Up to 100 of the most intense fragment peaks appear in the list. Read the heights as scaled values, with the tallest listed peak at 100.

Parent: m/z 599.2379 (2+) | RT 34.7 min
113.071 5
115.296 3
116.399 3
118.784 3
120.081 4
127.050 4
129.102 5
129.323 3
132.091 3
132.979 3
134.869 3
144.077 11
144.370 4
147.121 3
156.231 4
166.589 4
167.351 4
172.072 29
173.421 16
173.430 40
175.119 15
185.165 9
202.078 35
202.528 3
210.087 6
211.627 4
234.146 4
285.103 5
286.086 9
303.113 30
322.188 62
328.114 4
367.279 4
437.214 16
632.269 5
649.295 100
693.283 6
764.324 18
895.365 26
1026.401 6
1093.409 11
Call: NGMMDPDDFR - confident
Modifications: none | Formula: C48H72N14O18S2 | Calculated mass: 1196.4590 Da | Error: +1.8 ppm | Matched intensity: 64% | Backbone bonds with an ion: 7 of 9 | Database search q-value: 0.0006 | Stretches of unproven order: N1-G2, P6-D7
Annotated peaks: [(120.081, "immonium F"), (144.077, "a2"), (172.072, "b2"), (175.119, "y1"), (285.103, "b3-H2O"), (286.086, "b3-NH3"), (303.113, "b3"), (322.188, "y2"), (328.114, "internal-DPD"), (437.214, "y3"), (632.269, "y5-NH3"), (649.295, "y5"), (764.324, "y6"), (895.365, "y7"), (1026.401, "y8")]

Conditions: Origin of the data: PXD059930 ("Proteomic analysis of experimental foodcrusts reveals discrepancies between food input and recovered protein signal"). Salmon, beef fat and beetroot were mixed in 20% steps (21 mixtures), cooked repeatedly in ceramic vessels and the charred foodcrust was sampled after the 1st, 5th and 9th cooking and after 52 days of burial. Proteomics tested how well the recovered proteins reflect the food input. This deposit holds a few food reference runs and a foodcrust run. The digestion used trypsin. The peptide ions were fragmented by HCD; the mass spectrometer was Orbitrap Fusion.